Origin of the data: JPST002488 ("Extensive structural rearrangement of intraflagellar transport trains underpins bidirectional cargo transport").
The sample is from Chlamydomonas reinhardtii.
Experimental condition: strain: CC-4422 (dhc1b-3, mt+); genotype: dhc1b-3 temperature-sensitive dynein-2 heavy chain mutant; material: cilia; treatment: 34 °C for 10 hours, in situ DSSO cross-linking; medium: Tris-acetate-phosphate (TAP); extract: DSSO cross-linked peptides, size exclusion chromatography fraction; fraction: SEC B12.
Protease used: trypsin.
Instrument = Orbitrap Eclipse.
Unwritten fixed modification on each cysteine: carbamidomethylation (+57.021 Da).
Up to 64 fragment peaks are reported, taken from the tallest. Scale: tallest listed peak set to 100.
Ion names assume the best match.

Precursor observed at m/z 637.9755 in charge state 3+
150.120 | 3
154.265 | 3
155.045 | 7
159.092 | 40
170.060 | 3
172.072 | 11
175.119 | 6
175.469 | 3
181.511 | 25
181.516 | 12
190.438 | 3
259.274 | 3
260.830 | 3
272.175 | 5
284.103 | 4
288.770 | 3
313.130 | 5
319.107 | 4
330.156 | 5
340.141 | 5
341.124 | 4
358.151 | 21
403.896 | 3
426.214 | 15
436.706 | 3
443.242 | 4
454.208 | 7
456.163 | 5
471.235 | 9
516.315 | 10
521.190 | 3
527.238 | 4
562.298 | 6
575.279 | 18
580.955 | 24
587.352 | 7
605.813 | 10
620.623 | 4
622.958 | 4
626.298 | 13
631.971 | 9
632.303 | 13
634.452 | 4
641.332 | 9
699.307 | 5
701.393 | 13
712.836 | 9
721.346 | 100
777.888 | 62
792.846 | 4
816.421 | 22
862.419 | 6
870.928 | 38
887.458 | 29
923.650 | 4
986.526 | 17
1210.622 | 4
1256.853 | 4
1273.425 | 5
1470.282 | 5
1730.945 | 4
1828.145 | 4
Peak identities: 721.346 = y13^2+, 777.888 = y14^2+, 159.092 = imm W, 870.928 = y15^2+, 887.458 = y8, 580.955 = y15^3+, 816.421 = y7, 358.151 = b3, 986.526 = y9, 701.393 = y6, 632.303 = precursor-NH3^3+, 172.072 = b2, 516.315 = y4, 605.813 = y11^2+, 641.332 = y12^2+, 712.836 = y13-NH3^2+, 631.971 = precursor-H2O^3+, 471.235 = b4, 454.208 = b4-NH3, 155.045 = b2-NH3, 587.352 = y5, 175.119 = y1, 862.419 = y15-NH3^2+, 562.298 = y10^2+, 340.141 = b3-H2O, 330.156 = a3, 456.163 = int. CASH, 1210.622 = y11, 443.242 = a4, 341.124 = b3-NH3, 319.107 = int. CAS
Matches:
1. GNWLCASHVADNAEVLR - 0.99
Modified residues: only the fixed ones
Theoretical neutral mass: 1910.9057 Da
Error: -0.6 ppm
Bonds covered: 13 of 16
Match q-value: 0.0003
Taxon: Chlamydomonas reinhardtii
Order taken from the database: G1-N2, E14-L16